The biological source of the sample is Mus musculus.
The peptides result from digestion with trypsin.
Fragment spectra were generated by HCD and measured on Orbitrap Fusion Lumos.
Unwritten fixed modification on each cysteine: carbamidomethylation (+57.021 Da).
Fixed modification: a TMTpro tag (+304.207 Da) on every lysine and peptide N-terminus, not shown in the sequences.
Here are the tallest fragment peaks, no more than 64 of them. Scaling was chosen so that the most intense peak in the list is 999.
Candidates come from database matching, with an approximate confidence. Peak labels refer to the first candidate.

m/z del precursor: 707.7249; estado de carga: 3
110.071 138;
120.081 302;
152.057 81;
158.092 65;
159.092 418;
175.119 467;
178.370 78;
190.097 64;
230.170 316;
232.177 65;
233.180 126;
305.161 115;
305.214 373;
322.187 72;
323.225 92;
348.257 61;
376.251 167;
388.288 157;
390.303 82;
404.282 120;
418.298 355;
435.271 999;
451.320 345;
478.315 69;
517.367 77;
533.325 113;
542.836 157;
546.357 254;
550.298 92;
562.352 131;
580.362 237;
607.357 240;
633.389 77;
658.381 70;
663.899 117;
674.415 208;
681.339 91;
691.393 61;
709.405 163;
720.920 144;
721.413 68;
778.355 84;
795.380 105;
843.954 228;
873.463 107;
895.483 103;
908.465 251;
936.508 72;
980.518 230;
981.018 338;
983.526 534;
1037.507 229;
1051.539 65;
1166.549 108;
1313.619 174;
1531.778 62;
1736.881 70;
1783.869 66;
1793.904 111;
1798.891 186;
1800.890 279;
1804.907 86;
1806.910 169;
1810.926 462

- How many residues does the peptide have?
  Length: 12 residues.

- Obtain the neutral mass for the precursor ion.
  Result 2120.153 Da; calc: (m/z − 1.00728) × 3.

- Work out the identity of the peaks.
  175.119,y(1)+
322.187,y(2)+
435.271,y(3)+
550.298,y(4)+
681.339,y(5)+
795.380,y(6)+
908.465,y(7)+
1037.507,y(8)+
1166.549,y(9)+
1313.619,y(10)+
873.463,y(11)++
376.251,b(1)+
478.315,b(3)++
542.836,b(4)++
607.357,b(5)++
663.899,b(6)++
720.920,b(7)++
843.954,b(9)++
158.092,y(1)-NH3+
305.161,y(2)-NH3+
778.355,y(6)-NH3+
348.257,a(1)+
120.081,F immonium
305.214,intact tag

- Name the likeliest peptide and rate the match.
  - AKFEELNMDLFR, 0.99

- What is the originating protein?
  Endoplasmic reticulum chaperone BiP (Hspa5, P20029), residues 326 to 337.

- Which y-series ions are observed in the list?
  y1, y2, y3, y4, y5, y6, y7, y8, y9, y10 and y11.

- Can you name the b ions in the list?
  b1, b3, b4, b5, b6, b7 and b9.